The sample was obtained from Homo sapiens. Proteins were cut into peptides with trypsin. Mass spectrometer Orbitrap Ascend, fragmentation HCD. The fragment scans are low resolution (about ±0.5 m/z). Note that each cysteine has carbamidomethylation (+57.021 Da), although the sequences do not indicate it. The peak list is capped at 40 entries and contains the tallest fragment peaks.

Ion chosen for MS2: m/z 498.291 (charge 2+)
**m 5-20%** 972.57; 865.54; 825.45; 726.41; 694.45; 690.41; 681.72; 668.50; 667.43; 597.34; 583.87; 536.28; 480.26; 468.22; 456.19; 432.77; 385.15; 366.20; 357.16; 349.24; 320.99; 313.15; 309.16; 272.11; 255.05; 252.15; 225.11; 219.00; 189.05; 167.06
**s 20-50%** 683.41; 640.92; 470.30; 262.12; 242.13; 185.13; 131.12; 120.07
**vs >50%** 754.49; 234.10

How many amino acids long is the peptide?
9 residues.

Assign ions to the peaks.
252.15 y2; 366.20 y3; 536.28 y5; 683.41 y6; 754.49 y7; 242.13 b2; 313.15 b3; 234.10 y2-H2O; 349.24 y3-NH3; 225.11 b2-NH3; 726.41 b7-H2O; 120.07 imm. F

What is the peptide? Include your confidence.
1) LQAFGLNPK(+8.01) - 0.99